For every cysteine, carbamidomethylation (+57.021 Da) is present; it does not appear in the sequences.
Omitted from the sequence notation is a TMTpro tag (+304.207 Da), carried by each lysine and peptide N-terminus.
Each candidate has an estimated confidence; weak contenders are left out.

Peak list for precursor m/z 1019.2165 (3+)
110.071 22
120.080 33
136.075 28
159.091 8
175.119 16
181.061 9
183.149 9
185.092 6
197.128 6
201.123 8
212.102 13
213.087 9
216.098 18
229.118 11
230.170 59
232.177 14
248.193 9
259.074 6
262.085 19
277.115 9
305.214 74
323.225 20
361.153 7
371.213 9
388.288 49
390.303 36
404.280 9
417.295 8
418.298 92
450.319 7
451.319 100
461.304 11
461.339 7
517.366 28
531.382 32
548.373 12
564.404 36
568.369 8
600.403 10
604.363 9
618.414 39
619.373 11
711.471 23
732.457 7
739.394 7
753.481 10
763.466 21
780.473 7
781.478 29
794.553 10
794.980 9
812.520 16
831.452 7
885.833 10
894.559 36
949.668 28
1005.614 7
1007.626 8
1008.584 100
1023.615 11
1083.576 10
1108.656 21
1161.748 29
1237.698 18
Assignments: y1 +K = 451.319; y2 +L = 564.404; y3 +F = 711.471; y4 +T = 812.520; b1 +L = 418.298; b2 +L = 531.382; b3 +S = 618.414; b4 +Y = 781.478; b5 +L = 894.559; b7 +DV = 1108.656; b8 +E = 1237.698; y6-CH4SO = 1023.615; b3-H2O = 600.403; b4-H2O = 763.466; a1 = 390.303; a4 = 753.481; LS internal = 201.123; LD internal = 229.118; NM[Oxidation] internal = 262.085; NM[Oxidation]V internal = 361.153; Imm-F = 120.080; Imm-Y = 136.075; tag ion = 305.214
Candidate peptides:
  LLSYLDVEGNSINM[Oxidation]VQM[Oxidation]TFLK, 99%
Mods: oxidation on M14 and oxidation on M17; Elemental formula: C124[13C]14H225N27[15N]4O41S2; Monoisotopic mass: 3054.6267 Da; Precursor mass error: +0.3 ppm; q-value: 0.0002; From protein: Collagen alpha-1(XI) chain (Col11a1, Q61245); Protein positions: 1678-1698; Protein's organism: Mus musculus

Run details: Sample: Mus musculus. Recorded for this sample: material: chondrocytes; extract: total protein (unenriched); fraction: 05. Enzyme used for proteolysis: trypsin. MS instrument: Orbitrap Fusion Lumos.